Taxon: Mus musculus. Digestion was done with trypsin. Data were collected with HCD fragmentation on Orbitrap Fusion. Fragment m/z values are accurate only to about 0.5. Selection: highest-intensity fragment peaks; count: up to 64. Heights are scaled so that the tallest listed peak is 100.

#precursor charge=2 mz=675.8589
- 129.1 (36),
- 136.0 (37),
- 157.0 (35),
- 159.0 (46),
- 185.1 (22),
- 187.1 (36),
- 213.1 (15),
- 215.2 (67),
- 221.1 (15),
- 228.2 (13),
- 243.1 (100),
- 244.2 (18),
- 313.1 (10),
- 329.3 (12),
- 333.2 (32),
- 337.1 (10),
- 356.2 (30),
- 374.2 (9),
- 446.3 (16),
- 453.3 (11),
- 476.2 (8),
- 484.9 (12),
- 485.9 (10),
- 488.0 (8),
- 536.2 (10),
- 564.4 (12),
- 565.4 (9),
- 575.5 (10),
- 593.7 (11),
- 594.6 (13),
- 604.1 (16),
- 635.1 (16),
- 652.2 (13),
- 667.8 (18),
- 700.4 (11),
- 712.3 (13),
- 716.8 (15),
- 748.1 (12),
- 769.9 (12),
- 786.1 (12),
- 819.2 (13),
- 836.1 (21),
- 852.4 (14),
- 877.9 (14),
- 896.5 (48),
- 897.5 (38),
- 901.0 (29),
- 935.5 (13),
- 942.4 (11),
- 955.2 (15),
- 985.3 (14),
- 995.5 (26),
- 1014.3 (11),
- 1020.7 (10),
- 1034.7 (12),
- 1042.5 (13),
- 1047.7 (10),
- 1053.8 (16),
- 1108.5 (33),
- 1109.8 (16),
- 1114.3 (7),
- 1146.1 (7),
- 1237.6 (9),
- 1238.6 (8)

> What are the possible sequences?
LELVGMDFIWK [0.99]

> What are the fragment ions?
333.2 = y2 | 446.3 = y3 | 896.5 = y7 | 995.5 = y8 | 1108.5 = y9 | 1237.6 = y10 | 243.1 = b2 | 356.2 = b3 | 129.1 = y1-18 | 215.2 = a2 | 159.0 = Imm-W | 1238.6 = y10 isotope

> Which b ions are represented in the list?
b2 and b3.